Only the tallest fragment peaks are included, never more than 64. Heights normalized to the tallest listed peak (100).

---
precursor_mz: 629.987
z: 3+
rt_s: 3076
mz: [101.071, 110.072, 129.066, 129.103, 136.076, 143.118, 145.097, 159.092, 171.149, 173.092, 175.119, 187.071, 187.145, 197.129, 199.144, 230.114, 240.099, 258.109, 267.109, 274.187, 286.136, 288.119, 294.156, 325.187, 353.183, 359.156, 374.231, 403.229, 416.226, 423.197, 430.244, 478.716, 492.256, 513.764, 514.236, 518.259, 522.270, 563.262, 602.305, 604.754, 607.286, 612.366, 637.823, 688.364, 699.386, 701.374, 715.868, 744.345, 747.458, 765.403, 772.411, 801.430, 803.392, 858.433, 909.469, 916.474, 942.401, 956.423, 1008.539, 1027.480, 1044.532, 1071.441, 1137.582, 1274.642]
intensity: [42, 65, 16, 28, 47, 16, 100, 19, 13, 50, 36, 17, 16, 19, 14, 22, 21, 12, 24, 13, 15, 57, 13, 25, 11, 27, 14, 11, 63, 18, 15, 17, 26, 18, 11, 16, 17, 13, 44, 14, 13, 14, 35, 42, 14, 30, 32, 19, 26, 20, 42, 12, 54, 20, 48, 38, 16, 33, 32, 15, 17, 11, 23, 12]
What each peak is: 145.097 is a2, 110.072 is imm. H, 416.226 is y4, 288.119 is b3, 173.092 is b2, 909.469 is y8, 602.305 is y5, 772.411 is y7, 175.119 is y1, 637.823 is y11^2, 1008.539 is y9, 715.868 is y13^2, 701.374 is y6, 359.156 is b4, 267.109 is int(HE), 1137.582 is y10, 858.433 is y16^2, 765.403 is y14^2, 159.092 is imm. W, 423.197 is int(GVHE), 187.071 is int(AD), 294.156 is int(GVH), 1274.642 is y11, 258.109 is int(ADA)
Matches:
- TADAVGVHEVHAVWPGSR (very strong)
Elemental formula: C83H126N26O25
Calculated monoisotopic mass: 1886.9387 Da
Backbone bonds with an ion: 13 of 17
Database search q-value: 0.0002
Neutral mass: 1886.939 Da
Order taken from the database: T1-A2, G6-V7, P15-S17

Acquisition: Protease for the digest: trypsin. The instrument in this experiment was Q Exactive HF; ions were fragmented by HCD.